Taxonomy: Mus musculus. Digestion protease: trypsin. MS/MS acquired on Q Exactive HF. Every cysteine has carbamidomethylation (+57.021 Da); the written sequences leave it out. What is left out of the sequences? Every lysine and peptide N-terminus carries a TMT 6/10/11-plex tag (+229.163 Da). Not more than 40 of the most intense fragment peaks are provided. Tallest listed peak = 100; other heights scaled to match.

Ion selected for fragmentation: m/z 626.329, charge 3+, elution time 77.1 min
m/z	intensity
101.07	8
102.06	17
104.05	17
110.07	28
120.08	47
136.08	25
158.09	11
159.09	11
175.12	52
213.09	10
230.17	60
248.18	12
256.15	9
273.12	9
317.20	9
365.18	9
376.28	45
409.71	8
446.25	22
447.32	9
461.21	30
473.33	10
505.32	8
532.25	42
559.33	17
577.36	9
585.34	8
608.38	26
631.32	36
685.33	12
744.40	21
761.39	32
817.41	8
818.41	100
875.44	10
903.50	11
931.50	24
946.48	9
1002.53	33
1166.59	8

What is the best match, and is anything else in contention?
SELSDGIAMLVAGNDR
Match probability: 0.99
Could also be: -

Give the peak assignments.
818.41: b6 | 230.17: whole tag | 175.12: y1 | 532.25: y5 | 631.32: y6 | 1002.53: b8 | 761.39: b5 | 461.21: y4 | 931.50: b7 | 446.25: b2 | 744.40: y7 | 104.05: Imm-M | 559.33: b3 | 102.06: Imm-E | 158.09: y1-NH3 | 903.50: a7 | 875.44: y8 | 273.12: y2-NH3 | 317.20: b1 | 946.48: y9

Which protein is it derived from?
Tripartite motif-containing protein 54 (Trim54, Q9ERP3), residues 172 to 187.